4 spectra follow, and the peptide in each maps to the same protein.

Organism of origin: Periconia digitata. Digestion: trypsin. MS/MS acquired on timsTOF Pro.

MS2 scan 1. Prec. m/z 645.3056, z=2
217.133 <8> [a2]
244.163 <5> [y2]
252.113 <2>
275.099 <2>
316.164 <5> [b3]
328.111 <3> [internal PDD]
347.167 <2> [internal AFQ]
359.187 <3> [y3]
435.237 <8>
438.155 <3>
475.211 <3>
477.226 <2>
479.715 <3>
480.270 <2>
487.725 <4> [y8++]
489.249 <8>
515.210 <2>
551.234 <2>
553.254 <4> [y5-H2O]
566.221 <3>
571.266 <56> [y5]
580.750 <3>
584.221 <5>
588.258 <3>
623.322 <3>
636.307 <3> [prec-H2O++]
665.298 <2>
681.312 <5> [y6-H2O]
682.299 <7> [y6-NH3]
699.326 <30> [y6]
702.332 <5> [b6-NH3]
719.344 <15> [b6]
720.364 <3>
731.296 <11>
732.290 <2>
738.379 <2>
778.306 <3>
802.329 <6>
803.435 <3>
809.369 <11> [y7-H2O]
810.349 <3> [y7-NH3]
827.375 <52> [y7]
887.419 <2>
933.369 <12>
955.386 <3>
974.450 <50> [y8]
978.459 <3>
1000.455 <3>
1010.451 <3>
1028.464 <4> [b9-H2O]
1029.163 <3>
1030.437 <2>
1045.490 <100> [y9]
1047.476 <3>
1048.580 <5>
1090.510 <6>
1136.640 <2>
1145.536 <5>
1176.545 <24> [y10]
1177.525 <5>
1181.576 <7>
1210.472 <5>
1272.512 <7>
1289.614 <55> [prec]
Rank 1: IMAFQQPDDPK (prob. 99%)

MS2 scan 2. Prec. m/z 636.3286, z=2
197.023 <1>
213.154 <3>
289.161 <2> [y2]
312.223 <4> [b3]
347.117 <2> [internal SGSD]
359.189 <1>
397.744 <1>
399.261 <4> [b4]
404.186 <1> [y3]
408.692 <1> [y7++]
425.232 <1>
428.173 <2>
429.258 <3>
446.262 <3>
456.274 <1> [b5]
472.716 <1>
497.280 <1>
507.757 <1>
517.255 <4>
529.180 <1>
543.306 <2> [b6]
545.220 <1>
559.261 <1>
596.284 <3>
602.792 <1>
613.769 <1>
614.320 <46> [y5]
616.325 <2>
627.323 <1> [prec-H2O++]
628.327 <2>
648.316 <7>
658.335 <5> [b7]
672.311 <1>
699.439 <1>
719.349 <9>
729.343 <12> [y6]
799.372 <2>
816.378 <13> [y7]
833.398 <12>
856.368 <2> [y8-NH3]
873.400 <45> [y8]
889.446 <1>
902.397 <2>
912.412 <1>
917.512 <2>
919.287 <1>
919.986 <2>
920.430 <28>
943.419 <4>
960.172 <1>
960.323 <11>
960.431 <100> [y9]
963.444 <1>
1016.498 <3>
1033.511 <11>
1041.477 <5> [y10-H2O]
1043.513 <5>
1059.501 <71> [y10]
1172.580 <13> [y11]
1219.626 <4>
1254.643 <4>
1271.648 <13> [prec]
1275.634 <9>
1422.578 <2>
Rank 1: VLVSGSDPLDNR (prob. 99%)

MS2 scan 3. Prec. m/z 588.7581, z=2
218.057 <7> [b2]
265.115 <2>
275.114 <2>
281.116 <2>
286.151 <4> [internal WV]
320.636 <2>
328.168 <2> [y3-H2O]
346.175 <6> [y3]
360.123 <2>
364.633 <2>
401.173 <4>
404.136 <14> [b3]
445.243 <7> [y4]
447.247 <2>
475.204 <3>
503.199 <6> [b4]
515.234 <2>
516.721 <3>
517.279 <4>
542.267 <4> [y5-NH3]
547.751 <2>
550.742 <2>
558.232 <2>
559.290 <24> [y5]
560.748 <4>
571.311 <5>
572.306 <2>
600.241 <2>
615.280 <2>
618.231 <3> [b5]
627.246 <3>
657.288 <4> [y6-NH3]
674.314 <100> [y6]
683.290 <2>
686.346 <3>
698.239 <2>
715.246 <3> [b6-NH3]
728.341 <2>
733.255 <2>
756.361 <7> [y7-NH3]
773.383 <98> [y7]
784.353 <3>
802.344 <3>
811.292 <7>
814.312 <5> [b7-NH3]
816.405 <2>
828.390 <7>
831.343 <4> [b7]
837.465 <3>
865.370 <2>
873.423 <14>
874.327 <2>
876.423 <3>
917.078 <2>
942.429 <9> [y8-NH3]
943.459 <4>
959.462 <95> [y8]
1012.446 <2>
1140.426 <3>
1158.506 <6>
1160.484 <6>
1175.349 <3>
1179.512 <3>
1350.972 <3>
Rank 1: GC[Carbamidomethyl]WVDNVNGR (prob. 99%)

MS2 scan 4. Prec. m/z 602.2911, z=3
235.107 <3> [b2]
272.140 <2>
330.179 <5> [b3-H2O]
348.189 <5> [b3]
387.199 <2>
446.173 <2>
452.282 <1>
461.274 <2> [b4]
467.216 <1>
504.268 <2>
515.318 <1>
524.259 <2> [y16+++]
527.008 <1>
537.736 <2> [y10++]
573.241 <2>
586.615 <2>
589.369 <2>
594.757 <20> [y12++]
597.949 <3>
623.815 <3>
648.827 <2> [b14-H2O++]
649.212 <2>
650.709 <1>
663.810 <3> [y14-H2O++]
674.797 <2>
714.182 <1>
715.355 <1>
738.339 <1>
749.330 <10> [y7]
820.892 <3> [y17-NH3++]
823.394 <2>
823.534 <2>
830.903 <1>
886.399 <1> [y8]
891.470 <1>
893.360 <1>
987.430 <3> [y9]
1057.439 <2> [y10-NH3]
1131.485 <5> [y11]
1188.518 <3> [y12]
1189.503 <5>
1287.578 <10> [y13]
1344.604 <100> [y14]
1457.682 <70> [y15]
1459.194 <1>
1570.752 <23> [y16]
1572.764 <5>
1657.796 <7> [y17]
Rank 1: FSILGVGGSTHGNSMGQR (prob. 99%)

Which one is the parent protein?
WSC domain-containing protein (PDIGIT_LOCUS10898, A0A9W4UP33).

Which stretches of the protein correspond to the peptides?
GCWVDNVNGR (387-396), IMAFQQPDDPK (397-407), VLVSGSDPLDNR (964-975), FSILGVGGSTHGNSMGQR (1025-1042).

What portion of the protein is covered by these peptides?
Sequence coverage: 51/1119 residues, 5%.